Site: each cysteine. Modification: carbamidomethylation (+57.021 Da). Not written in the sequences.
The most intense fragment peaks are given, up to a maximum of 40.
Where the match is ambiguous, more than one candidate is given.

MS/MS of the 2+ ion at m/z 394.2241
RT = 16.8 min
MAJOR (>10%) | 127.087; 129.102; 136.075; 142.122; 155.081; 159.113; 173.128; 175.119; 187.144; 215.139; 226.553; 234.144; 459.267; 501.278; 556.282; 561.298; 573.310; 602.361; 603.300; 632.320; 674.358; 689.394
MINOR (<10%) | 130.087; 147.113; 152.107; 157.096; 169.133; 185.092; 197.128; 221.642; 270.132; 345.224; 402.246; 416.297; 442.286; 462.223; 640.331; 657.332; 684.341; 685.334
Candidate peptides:
* LTNGGGIR (prob. 0.99)
Mods: none | Chemical formula: C32H58N12O11 | Mass error: -1.5 ppm | Explained intensity: 42% | Cleavages seen: 6 of 7 | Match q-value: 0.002 | Organism: Fervidobacterium pennivorans | Specificity: one end was not made by the enzyme
Peak assignments: 573.310 -> y6; 674.358 -> y7; 187.144 -> a2; 459.267 -> y5; 175.119 -> y1; 215.139 -> b2; 556.282 -> y6-NH3; 657.332 -> y7-NH3; 197.128 -> b2-H2O; 345.224 -> y3; 402.246 -> y4

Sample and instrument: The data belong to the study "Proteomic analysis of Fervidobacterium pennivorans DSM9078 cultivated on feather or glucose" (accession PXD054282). organism=Fervidobacterium pennivorans DSM 9078. Sample details: strain: DSM 9078; genome: CP003260. Enzyme used for proteolysis: trypsin. MS instrument: Orbitrap Exploris 480.